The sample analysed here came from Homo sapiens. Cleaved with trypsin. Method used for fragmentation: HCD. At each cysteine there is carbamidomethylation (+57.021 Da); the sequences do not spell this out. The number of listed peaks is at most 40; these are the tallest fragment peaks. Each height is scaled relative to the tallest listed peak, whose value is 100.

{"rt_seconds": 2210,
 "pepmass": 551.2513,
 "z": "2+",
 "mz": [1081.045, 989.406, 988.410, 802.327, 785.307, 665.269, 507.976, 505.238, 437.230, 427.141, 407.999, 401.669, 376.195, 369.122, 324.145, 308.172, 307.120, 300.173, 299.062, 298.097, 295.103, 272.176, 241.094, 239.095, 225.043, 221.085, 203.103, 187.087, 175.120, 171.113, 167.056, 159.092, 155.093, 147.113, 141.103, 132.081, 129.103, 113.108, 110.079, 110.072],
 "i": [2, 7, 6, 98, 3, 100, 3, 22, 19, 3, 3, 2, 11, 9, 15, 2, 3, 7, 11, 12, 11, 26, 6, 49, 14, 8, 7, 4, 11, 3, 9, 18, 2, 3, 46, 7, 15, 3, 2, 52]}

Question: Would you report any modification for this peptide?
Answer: No, none to report.

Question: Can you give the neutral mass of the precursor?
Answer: With 1.00728 as the proton mass, (m/z − 1.00728) × 2 = 1100.488 Da.

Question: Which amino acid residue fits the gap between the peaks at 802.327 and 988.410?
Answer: The interval measures 186.083 and matches tryptophan (W), residue mass 186.079.

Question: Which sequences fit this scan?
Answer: IWHCESNR - near certain

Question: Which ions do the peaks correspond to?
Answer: imm. H at 110.072, imm. W at 159.092, y1 at 175.120, a2 at 272.176, HC internal at 298.097, b2 at 300.173, WH internal at 324.145, y3 at 376.195, y6(2+) at 401.669, HCE internal at 427.141, b3 at 437.230, y4 at 505.238, y5 at 665.269, y6-NH3 at 785.307, y6 at 802.327, y7 at 988.410, y7 13C at 989.406

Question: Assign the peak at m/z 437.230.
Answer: Ion: b3. m/z: 437.230. Corresponds to the first 3 residues (IWH), charge 1+.

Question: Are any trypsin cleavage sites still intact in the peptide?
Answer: It has none.

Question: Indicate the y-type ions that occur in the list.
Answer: y1, y3, y4, y5, y6 and y7.